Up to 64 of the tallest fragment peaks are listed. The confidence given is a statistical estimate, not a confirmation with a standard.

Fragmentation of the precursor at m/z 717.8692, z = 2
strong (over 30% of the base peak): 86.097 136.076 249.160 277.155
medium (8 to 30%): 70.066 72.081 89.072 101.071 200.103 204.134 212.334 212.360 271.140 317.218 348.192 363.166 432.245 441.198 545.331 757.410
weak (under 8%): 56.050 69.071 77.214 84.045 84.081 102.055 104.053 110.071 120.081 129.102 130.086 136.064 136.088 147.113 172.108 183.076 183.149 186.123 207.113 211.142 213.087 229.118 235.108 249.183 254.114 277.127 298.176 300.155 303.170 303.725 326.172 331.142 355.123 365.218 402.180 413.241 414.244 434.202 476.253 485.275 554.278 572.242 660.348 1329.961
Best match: IYAQAMPDIDLGK, 99%
Monoisotopic mass: 1433.7225 Da
Precursor mass error: +1.0 ppm
Bond coverage: 9 of 12
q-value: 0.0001
Observed mass: 1433.724 Da
Residues whose order the peaks leave open: I1-Y2, A5-M6, P7-D8
Fragment matches: 70.07: immonium P, 84.05: immonium Q-NH3, 84.08: immonium K-NH3, 86.10: immonium L/I, 101.07: immonium Q, 104.05: immonium M, 129.10: y1-H2O, 130.09: y1-NH3, 136.08: immonium Y, 147.11: y1, 172.11: int(AQ-CO), 186.12: y2-H2O, 200.10: int(AQ), 204.13: y2, 207.11: int(YA-CO), 213.09: int(PD), 229.12: int(DI), 235.11: int(YA), 249.16: a2, 271.14: int(AQA), 277.16: b2, 317.22: y3, 326.17: int(PDI), 331.14: int(QAM), 348.19: b3, 363.17: int(YAQ), 402.18: int(AQAM), 432.25: y4, 434.20: int(YAQA), 441.20: int(PDID), 476.25: b4, 545.33: y5, 554.28: int(PDIDL), 757.41: y7

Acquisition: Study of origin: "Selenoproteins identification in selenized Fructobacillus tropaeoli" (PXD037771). Material from Fructobacillus tropaeoli was analysed. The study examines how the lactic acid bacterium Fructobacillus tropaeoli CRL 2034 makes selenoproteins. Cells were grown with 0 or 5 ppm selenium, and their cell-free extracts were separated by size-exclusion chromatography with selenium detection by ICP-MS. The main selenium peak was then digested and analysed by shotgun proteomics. Sample details: strain: CRL 2034; material: cell-free extract; medium: MRSf; time: 24 h growth; extract: size-exclusion chromatography selenium peak fraction, trypsin digest. enzyme=trypsin. Fragmentation by HCD; spectra measured on Q Exactive HF.